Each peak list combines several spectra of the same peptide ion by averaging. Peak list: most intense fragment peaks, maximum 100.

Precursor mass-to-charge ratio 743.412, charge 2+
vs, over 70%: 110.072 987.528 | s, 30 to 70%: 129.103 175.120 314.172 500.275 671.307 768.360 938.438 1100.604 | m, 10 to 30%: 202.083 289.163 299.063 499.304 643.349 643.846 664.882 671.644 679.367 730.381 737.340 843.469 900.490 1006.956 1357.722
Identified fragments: 175.12: y1 | 289.16: y2 | 730.38: y6 | 900.49: y8 | 987.53: y9 | 1100.60: y10 | 643.85: y11^2 | 1357.72: y12 | 679.37: y12^2 | 499.30: b4 | 643.35: b6 | 843.47: b8
Match: KAWLSGLSPKENR
Match probability: 0.99
Modified residues: none; Calculated monoisotopic mass: 1484.8100 Da; Protein match: tRNA-dihydrouridine(20/20a) synthase (dusA, P32695); Residues: 189-201; Order not fixed by the main ion series: P9-E11

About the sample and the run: Sample species: Escherichia coli. Spectra were acquired by HCD fragmentation.